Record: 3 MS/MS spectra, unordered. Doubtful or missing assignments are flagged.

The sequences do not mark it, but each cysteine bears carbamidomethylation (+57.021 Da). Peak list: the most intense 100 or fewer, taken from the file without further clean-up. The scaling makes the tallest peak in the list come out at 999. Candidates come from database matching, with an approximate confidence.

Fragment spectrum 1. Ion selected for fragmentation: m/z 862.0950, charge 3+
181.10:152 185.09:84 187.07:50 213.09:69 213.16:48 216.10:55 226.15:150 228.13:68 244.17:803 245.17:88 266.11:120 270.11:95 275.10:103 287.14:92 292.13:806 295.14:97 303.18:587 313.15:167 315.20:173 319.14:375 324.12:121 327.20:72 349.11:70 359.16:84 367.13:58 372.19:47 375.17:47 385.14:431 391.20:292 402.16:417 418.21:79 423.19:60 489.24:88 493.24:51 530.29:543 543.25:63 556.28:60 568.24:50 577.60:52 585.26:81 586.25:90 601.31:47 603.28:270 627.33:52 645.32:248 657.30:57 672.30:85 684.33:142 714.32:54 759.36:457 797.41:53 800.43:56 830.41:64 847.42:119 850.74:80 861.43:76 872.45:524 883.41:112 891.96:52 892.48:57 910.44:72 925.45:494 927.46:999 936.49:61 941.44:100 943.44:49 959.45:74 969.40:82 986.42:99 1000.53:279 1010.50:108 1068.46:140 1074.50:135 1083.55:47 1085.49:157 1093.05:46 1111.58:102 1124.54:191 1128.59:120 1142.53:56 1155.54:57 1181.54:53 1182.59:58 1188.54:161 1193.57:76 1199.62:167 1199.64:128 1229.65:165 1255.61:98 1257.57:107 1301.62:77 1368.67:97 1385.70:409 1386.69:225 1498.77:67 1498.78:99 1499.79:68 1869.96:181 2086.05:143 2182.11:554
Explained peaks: no ion series assigned
Interpretation: no peptide assigned

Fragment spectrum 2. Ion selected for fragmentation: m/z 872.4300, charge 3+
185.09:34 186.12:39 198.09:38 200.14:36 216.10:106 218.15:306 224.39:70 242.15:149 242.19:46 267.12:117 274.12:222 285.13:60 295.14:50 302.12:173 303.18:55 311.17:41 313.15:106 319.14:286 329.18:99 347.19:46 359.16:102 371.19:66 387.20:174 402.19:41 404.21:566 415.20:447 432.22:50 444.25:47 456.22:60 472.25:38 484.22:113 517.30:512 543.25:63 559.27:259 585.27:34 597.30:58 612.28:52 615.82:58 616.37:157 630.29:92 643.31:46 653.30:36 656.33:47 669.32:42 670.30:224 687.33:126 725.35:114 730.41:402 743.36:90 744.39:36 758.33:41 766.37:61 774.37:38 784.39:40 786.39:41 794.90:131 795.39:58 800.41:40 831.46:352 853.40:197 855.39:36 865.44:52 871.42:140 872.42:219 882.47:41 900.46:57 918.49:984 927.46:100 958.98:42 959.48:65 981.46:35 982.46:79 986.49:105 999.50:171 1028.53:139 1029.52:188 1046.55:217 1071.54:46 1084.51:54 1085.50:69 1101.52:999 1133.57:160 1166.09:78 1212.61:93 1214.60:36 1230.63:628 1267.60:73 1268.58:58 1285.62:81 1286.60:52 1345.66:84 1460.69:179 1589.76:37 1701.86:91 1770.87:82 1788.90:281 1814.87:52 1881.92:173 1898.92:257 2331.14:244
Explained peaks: no ion series assigned
Interpretation: unidentified

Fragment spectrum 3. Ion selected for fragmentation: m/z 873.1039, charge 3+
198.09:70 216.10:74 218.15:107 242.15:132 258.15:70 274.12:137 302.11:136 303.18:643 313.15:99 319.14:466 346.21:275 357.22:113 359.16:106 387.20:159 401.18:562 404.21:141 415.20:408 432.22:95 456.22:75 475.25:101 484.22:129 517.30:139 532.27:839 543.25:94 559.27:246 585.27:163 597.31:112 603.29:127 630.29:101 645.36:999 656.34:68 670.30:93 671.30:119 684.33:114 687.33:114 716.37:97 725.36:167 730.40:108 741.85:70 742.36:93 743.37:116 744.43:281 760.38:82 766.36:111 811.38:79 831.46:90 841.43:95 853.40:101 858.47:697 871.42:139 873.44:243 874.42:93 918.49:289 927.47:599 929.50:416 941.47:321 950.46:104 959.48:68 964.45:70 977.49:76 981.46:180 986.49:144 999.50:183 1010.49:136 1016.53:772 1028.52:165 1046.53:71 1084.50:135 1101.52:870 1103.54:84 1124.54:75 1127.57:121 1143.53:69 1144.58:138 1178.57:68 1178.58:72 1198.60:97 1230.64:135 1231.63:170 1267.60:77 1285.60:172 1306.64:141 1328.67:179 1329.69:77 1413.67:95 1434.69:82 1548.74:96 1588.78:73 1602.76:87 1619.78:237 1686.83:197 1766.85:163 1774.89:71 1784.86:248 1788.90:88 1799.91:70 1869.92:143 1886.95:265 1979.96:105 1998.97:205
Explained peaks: no ion series assigned
Interpretation: no confident match

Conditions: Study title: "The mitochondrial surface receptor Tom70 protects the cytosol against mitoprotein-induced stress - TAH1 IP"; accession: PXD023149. Organism(s): Saccharomyces cerevisiae. Sample conditions: material: cell lysate; extract: GFP-Trap immunoprecipitate. Peptides were generated by digestion with trypsin. The mass spectrometer used for acquisition was Q Exactive HF. Fragments were measured at unit resolution, so match them within 0.5 m/z.